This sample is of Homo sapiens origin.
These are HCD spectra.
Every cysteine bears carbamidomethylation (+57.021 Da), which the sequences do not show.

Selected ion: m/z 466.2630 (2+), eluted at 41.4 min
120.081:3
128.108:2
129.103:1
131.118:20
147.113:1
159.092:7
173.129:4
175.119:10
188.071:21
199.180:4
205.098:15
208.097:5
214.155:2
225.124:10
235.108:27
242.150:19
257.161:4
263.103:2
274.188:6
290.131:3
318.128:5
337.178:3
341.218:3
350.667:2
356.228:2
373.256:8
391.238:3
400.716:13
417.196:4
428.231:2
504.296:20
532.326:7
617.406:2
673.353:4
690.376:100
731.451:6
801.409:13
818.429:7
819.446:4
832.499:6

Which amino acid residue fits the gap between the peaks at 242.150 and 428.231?
The distance between the peaks is 186.081, which fits the residue mass of tryptophan (W), 186.079.

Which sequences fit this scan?
LQWMVVR
Conf.: 99%
Other candidates: none

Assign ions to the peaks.
mz,ion
175.119,y1
274.188,y2
373.256,y3
504.296,y4
690.376,y5
818.429,y6
242.150,b2
428.231,b3
257.161,y2-NH3
356.228,y3-NH3
673.353,y5-NH3
337.178,y5-NH3^2
801.409,y6-NH3
225.124,b2-NH3
214.155,a2
290.131,internal-WM-CO
318.128,internal-WM
417.196,internal-WMV
159.092,imm(W)

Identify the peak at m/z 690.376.
Identity of m/z 690.376: y5 - the last 5 residues (WMVVR), charge 1+.

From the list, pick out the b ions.
b2 and b3.